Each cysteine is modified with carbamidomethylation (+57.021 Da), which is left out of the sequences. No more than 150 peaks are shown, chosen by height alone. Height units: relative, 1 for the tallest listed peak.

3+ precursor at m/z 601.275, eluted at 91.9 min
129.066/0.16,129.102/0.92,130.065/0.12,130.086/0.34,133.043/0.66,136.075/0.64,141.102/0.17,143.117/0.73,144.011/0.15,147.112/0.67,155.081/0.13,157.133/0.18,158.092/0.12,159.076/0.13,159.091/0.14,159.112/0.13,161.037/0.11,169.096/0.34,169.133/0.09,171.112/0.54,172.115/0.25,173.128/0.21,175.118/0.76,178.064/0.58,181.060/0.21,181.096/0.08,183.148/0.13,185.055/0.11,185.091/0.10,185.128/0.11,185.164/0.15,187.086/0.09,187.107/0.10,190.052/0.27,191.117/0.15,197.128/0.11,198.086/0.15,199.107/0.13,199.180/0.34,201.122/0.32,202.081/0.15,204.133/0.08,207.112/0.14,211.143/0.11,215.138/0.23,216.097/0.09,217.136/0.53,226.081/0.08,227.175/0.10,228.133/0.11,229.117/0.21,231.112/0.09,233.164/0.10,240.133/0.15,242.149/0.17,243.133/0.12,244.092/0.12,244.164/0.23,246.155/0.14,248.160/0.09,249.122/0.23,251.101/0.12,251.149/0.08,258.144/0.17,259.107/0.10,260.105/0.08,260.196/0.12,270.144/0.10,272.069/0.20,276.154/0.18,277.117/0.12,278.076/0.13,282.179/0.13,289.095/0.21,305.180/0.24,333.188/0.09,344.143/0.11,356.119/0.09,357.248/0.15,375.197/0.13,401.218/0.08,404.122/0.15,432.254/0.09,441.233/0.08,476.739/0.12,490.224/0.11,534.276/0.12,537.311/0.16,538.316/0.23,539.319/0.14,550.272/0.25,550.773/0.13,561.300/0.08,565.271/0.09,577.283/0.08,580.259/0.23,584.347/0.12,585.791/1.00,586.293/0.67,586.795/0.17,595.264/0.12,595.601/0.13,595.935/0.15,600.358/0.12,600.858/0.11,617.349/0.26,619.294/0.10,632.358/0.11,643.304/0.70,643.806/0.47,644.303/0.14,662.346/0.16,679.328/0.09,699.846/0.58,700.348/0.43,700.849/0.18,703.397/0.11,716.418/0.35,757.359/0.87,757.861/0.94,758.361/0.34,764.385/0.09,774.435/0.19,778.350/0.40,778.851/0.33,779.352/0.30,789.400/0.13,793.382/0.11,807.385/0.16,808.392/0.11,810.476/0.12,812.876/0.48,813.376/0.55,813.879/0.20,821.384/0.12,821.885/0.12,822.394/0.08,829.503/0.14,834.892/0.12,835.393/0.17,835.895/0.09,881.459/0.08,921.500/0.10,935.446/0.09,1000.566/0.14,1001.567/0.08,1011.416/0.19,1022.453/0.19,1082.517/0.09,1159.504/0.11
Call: CQDLDAFQSWGYRR
Assignment confidence: firm
PTMs: only the fixed ones
Elemental formula: C78H112N24O24S
Matched intensity: 40%
Cleavages seen: 9 of 13
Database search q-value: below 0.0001
From protein: Alpha-L-fucosidase (FUCA1, A0A671U1Y4)
Position in protein: 288-301
Species: Sparus aurata
Neutral mass: 1800.803 Da
Peaks accounted for: 133.043 (a1), 136.075 (immonium Y), 158.092 (y1-NH3), 159.091 (immonium W), 175.118 (y1), 272.069 (b2-NH3), 276.154 (y4²⁺), 289.095 (b2), 344.143 (internal DLD), 404.122 (b3), 476.739 (y7²⁺), 534.276 (y4-NH3), 550.272 (y8²⁺), 550.773 (y8²⁺ isotope), 577.283 (y9-NH3²⁺), 585.791 (y9²⁺), 586.293 (y9²⁺ isotope), 586.795 (y9²⁺ 2nd isotope), 595.264 (prec-H2O³⁺), 595.601 (prec-H2O³⁺ isotope), 595.935 (prec-H2O³⁺ 2nd isotope), 643.304 (y10²⁺), 643.806 (y10²⁺ isotope), 644.303 (y10²⁺ 2nd isotope), 699.846 (y11²⁺), 700.348 (y11²⁺ isotope), 700.849 (y11²⁺ 2nd isotope), 757.359 (y12²⁺), 757.861 (y12²⁺ isotope), 758.361 (y12²⁺ 2nd isotope), 807.385 (y6-NH3), 808.392 (y6-NH3 isotope), 812.876 (y13-NH3²⁺), 813.376 (y13-NH3²⁺ isotope), 813.879 (y13-NH3²⁺ 2nd isotope), 821.384 (y13²⁺), 821.885 (y13²⁺ isotope), 822.394 (y13²⁺ 2nd isotope), 935.446 (y7-NH3), 1082.517 (y8-NH3)

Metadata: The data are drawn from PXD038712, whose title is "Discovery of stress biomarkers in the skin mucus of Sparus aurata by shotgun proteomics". Sample organism: Sparus aurata. The sample: material: skin mucus; treatment: hypoxia. Proteolysis was carried out with trypsin. Instrument used: Q Exactive.